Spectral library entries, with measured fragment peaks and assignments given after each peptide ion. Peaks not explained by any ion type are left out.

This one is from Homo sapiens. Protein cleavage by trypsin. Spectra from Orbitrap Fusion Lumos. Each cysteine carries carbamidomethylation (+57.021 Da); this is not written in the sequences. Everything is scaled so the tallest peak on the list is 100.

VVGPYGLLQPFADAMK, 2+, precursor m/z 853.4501
147.112 : 9 y(1)
155.081 : 8 GP internal
171.149 : 17 a(2)
199.143 : 6 b(2)
278.153 : 6 y(2)
284.197 : 6 GLL internal
318.144 : 16 GPY internal
349.190 : 9 y(3)
431.189 : 6 PFAD internal
464.217 : 8 y(4)
502.228 : 7 PFADA internal
535.253 : 10 y(5)
686.387 : 6 b(7)
779.374 : 100 y(7)
889.420 : 8 y(8)-H2O
890.407 : 30 y(8)-NH3
907.434 : 17 y(8)
1020.517 : 38 y(9)
1133.611 : 12 y(10)
1190.620 : 29 y(11)
Confidence: near certain, 99%

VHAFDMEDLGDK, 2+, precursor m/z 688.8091
120.080 : 34 F immonium
129.101 : 24 y(1)-H2O
130.085 : 11 y(1)-NH3
147.112 : 19 y(1)
209.138 : 21 a(2)
237.133 : 94 b(2)
308.170 : 34 b(3)
319.159 : 13 y(3)
432.243 : 30 y(4)
639.275 : 42 y(11)^2
807.349 : 18 y(7)
922.376 : 16 y(8)
1069.443 : 39 y(9)
1140.480 : 100 y(10)
Confidence: near certain, 99%